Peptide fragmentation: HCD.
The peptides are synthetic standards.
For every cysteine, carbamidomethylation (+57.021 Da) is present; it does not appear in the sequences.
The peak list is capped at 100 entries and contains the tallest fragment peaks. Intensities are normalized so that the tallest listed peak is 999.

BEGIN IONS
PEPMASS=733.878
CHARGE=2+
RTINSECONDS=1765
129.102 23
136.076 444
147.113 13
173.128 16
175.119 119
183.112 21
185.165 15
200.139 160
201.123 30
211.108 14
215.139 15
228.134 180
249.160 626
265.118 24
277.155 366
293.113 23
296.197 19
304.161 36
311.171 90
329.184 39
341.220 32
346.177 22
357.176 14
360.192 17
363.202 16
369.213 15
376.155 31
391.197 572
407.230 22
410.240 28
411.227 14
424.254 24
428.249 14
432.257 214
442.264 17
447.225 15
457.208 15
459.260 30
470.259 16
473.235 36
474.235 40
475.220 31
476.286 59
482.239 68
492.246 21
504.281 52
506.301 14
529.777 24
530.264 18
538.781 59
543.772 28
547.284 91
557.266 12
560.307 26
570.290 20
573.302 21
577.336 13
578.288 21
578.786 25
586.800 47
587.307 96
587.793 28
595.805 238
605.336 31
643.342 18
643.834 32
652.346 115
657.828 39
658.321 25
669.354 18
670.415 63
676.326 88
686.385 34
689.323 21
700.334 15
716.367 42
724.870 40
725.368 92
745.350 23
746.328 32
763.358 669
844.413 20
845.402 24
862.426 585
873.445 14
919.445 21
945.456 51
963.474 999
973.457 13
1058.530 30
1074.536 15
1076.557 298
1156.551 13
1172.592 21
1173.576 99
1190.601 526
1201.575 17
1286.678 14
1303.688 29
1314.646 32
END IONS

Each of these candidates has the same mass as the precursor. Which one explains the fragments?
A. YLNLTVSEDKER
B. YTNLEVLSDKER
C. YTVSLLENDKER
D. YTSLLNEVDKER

A; YLNLTVSEDKER.

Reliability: 0.99
Peak annotations: 175.119 is y1; 304.161 is y2; 432.257 is y3; 547.284 is y4; 676.326 is y5; 763.358 is y6; 862.426 is y7; 963.474 is y8; 482.239 is y8++; 1076.557 is y9; 538.781 is y9++; 1190.601 is y10; 595.805 is y10++; 1303.688 is y11; 652.346 is y11++; 277.155 is b2; 391.197 is b3; 504.281 is b4; 658.321 is y5-H2O; 745.350 is y6-H2O; 746.328 is y6-NH3; 844.413 is y7-H2O; 845.402 is y7-NH3; 945.456 is y8-H2O; 473.235 is y8-H2O++; 529.777 is y9-H2O++; 1172.592 is y10-H2O; 1173.576 is y10-NH3; 586.800 is y10-H2O++; 643.342 is y11-H2O++; 643.834 is y11-NH3++; 686.385 is b6-H2O; 249.160 is a2; 363.202 is a3; 476.286 is a4; 724.870 is precursor-H2O++; 725.368 is precursor-NH3++; 173.128 is int. TV-CO; 183.112 is int. TV-H2O; 200.139 is int. LN-CO; 201.123 is int. TV; 215.139 is int. LT; 228.134 is int. LN; 311.171 is int. NLT-H2O; 329.184 is int. NLT; 341.220 is int. LNL; 428.249 is int. NLTV; 442.264 is int. LNLT; 136.076 is immonium Y